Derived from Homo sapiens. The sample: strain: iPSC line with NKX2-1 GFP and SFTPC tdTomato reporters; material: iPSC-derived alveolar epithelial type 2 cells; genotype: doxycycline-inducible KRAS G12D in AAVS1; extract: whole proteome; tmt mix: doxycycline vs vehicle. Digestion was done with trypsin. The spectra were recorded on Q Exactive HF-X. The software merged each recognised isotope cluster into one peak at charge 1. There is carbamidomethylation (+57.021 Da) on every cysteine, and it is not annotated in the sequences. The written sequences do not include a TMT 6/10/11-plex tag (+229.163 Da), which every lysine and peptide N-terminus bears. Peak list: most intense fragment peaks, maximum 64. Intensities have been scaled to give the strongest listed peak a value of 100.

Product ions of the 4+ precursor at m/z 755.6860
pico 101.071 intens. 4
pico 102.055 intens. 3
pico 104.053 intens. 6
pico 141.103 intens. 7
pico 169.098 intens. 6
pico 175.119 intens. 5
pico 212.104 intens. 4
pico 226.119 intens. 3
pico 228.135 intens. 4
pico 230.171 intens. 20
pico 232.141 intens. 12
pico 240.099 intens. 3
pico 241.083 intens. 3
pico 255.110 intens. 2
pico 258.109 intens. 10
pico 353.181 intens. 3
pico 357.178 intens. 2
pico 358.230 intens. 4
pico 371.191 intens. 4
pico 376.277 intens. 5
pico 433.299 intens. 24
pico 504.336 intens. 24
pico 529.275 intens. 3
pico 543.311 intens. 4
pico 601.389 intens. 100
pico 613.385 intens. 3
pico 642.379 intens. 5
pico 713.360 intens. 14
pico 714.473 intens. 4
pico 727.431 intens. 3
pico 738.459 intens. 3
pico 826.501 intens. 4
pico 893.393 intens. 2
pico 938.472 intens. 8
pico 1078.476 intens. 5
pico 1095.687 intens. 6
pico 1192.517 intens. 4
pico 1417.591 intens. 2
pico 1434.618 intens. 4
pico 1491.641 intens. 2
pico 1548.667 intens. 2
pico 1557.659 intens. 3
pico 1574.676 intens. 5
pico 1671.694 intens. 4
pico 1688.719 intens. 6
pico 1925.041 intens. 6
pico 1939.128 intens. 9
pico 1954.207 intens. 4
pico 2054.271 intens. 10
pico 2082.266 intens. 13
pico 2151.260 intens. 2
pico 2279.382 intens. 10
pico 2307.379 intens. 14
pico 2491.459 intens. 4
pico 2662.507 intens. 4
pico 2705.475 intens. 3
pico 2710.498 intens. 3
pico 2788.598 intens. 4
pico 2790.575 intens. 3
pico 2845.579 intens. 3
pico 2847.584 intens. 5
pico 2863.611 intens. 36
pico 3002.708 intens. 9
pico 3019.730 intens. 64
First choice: QQGVLALRPYLQKQPQPSPAEGR
Conf.: near certain, 99%
Modified residues: only the fixed ones; Formula: C129[13C]8H225N37[15N]2O37; Error: +0.5 ppm; Backbone bonds with an ion: 11 of 22; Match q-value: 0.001; Protein match: Methionine--tRNA ligase, cytoplasmic (MARS1, P56192); Residues: 192-214; Precursor neutral mass: 3018.715 Da; Order not fixed by the main ion series: Q2-G3, L5-A6, L7-R8, P9-K13, P15-Q16, P17-S18, P19-E21
Fragment matches: 101.071 immonium Q, 102.055 immonium E, 175.119 y1, 230.171 whole tag, 232.141 y2, 240.099 internal AEG-H2O, 258.109 internal AEG, 353.181 internal PSPA, 358.230 b1, 529.275 y5, 543.311 b3, 642.379 b4, 713.360 y7, 826.501 b6, 938.472 y9, 1095.687 b8, 1925.041 y15, 1954.207 b13, 2054.271 a14, 2082.266 b14, 2279.382 a16, 2307.379 b16, 2491.459 b18, 2662.507 y22, 2788.598 b21, 3019.730 precursor